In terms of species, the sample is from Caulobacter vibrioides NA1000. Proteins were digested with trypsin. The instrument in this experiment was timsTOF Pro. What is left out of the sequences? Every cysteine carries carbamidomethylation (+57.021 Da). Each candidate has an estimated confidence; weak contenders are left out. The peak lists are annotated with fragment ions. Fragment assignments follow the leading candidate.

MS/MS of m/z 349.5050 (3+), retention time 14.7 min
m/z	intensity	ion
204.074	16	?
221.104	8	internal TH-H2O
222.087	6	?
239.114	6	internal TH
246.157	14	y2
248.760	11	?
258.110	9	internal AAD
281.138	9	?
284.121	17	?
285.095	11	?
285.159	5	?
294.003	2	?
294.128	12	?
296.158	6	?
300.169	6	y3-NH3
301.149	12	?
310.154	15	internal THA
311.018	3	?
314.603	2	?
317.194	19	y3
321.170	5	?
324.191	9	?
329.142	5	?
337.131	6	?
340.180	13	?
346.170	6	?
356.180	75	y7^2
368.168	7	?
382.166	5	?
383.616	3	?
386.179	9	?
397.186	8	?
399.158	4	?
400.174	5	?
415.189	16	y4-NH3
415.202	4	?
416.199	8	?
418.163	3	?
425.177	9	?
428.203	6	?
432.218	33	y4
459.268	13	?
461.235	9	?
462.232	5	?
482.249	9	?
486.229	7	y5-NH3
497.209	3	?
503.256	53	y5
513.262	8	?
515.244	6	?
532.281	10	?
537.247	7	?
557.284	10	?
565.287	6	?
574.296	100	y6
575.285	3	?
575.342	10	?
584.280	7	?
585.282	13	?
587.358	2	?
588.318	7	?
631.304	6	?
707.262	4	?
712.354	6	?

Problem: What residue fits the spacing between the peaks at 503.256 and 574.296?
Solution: It works out to 71.040, which fits alanine (A) (residue mass 71.037).

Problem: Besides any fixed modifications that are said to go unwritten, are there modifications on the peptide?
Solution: None to report.

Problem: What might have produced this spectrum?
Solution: SFTHAADAAR, 99%